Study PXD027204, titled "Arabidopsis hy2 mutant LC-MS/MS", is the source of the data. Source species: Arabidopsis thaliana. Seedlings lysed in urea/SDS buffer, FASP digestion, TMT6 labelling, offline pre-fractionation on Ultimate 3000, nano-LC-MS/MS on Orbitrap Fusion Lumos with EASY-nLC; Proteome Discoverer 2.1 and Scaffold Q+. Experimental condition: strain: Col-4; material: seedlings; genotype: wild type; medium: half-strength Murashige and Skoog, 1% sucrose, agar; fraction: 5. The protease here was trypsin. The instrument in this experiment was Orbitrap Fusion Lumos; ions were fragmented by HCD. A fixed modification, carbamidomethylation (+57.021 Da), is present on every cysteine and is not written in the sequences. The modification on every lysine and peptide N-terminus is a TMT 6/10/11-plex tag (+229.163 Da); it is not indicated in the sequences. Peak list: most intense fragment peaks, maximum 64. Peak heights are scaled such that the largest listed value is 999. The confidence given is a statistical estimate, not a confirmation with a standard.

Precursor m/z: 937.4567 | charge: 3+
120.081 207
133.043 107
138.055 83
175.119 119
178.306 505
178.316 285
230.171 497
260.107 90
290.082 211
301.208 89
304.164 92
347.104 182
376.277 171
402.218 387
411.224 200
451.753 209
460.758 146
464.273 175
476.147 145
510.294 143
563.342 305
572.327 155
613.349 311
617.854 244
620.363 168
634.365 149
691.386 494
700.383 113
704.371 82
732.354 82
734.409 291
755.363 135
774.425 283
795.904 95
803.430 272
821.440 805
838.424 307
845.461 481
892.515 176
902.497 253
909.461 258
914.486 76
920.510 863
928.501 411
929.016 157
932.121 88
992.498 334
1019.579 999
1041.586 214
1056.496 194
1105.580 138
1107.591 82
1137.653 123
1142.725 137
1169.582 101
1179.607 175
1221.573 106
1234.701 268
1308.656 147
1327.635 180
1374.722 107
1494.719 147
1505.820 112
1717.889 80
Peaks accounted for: 1019.579 (b8+); 920.510 (b7+); 821.440 (b6+); 230.171 (whole tag); 691.386 (y4+); 845.461 (y6-CH4SO+); 992.498 (y7-CH4SO+); 838.424 (y5+); 563.342 (b3+); 734.409 (b5+); 774.425 (y5-CH4SO+); 803.430 (b6-H2O+); 909.461 (y6+); 902.497 (b7-H2O+); 290.082 (internal CE); 120.081 (immonium F); 1056.496 (y7+); 347.104 (internal CEG); 892.515 (a7+); 464.273 (b2+); 1179.607 (b9+); 620.363 (b4+); 634.365 (y3+); 1308.656 (b10+); 1494.719 (b12+); 476.147 (internal CEGE); 1105.580 (y8-CH4SO+); 133.043 (immonium C(cam)); 1169.582 (y8+); 260.107 (internal VC); 301.208 (b1+)
Putative peptide: AYVGNSVVCEGEFLM[+15.9949]AM[+15.9949]GKEE (99%)
Modifications: oxidation on M15 and oxidation on M17
Molecular formula: C115[13C]8H194N26[15N]2O40S3
Theoretical neutral mass: 2809.3378 Da
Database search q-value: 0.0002
Protein's organism: Arabidopsis thaliana